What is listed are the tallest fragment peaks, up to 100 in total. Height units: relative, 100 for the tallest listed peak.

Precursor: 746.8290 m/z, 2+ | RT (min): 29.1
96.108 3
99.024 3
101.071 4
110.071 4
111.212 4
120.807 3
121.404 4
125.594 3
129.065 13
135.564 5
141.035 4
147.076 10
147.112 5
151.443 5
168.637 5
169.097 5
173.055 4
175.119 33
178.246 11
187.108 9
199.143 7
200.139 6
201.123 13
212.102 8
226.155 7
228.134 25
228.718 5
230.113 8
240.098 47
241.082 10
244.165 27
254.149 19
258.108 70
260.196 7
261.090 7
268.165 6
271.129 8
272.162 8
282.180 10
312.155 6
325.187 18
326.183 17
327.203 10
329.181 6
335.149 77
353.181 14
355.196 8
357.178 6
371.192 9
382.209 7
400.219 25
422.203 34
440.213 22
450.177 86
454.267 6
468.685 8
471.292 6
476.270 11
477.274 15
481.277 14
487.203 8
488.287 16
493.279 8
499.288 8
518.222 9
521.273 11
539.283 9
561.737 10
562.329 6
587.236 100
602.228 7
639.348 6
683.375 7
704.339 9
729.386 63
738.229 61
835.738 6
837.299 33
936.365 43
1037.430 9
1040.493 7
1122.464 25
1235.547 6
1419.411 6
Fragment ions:
175.119	y1 +R
335.149	y2 +C(+57.02)
450.177	y3 +D
587.236	y4 +H
738.229	y5 +C(+47.98)
837.299	y6 +V
936.365	y7 +V
468.685	y7++
518.222	y8++ +V
1122.464	y9 +S
561.737	y9++
1235.547	y10 +I
258.108	b2 +EQ
371.192	b3 +I
240.098	b2-H2O
241.082	b2-NH3
353.181	b3-H2O
440.213	b4-H2O
539.283	b5-H2O
230.113	a2
169.097	int(SV-H2O)
187.108	int(SV)
199.143	int(VV)
201.123	int(IS)
329.181	int(QIS)
101.071	imm. Q
110.071	imm. H
Possible sequences:
1. EQISVVVC(+47.98)HDC(+57.02)R 90%
Modified residues: trioxidation on C8 and carbamidomethylation on C11 | Calculated monoisotopic mass: 1491.6446 Da | Backbone bonds with an ion: 10 of 11 | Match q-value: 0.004 | Precursor neutral mass: 1491.643 Da

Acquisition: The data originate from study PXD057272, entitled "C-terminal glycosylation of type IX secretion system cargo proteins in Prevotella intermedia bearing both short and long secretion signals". Sample species: Prevotella intermedia ATCC 25611 = DSM 20706. Recorded for this sample: strain: ATCC 25611; medium: brain-heart infusion and tryptic soy broth with hemin, vitamin K and cysteine; time: 24 h growth. Protease: trypsin. MS used: Orbitrap Fusion Lumos.